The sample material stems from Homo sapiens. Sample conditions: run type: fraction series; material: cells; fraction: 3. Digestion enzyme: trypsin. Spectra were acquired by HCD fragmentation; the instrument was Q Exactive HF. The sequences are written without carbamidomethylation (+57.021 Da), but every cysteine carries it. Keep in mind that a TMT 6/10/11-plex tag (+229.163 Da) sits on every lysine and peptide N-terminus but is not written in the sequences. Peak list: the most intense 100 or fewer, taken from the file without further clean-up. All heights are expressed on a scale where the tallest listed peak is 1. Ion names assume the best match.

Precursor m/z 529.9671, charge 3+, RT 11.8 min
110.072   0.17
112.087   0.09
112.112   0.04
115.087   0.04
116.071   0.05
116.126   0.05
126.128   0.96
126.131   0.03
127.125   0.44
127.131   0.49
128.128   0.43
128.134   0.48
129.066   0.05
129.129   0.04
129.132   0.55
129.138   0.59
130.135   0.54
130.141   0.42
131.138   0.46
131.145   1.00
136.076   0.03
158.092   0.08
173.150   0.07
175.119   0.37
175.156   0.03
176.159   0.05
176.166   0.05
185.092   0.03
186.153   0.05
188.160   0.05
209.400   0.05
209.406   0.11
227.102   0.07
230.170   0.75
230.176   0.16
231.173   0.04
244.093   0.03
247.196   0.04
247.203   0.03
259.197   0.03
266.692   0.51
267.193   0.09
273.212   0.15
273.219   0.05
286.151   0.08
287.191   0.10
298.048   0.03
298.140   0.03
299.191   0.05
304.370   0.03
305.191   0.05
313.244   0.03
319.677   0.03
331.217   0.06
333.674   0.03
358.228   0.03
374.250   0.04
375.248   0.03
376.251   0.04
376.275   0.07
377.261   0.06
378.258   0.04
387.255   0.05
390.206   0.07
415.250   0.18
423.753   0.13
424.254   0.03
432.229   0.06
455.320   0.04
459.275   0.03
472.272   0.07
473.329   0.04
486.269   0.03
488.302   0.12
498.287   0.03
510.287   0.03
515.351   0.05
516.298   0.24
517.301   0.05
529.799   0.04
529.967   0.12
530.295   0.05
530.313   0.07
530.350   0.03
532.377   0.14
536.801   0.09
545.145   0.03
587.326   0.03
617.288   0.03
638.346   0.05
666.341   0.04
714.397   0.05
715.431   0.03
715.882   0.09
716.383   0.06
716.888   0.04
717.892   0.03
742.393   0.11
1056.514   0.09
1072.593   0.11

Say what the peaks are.
175.119 = y1 +R | 532.377 = y2 +K | 266.692 = y2^2 | 423.753 = y6^2 | 1072.593 = y8 +PE | 536.801 = y8^2 | 587.326 = y9^2 +T | 287.191 = b1 +G | 415.250 = b2 +Q | 516.298 = b3 +T | 742.393 = b5 +PE | 1056.514 = b9 | 158.092 = y1-NH3 | 515.351 = y2-NH3 | 498.287 = b3-H2O | 259.197 = a1 | 387.255 = a2 | 488.302 = a3 | 714.397 = a5 | 529.967 = precursor^3 | 244.093 = internal-GAD | 298.140 = internal-PEA | 112.087 = imm(R-NH3) | 230.170 = intact tag | 126.128 = reporter ion | 126.131 = reporter ion | 127.125 = reporter ion | 127.131 = reporter ion | 128.128 = reporter ion | 128.134 = reporter ion | 129.129 = reporter ion | 129.132 = reporter ion | 129.138 = reporter ion | 130.135 = reporter ion | 130.141 = reporter ion | 131.138 = reporter ion | 131.145 = reporter ion | 231.173 = intact tag iso1 | 267.193 = y2^2 iso1 | 424.254 = y6^2 iso1 | 517.301 = b3 iso1

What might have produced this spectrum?
GQTPEAGADKR, high, 99%

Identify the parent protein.
Sperm-associated antigen 1 (SPAG1, Q07617), residues 407 to 417.

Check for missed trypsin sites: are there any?
1 skipped, after K10.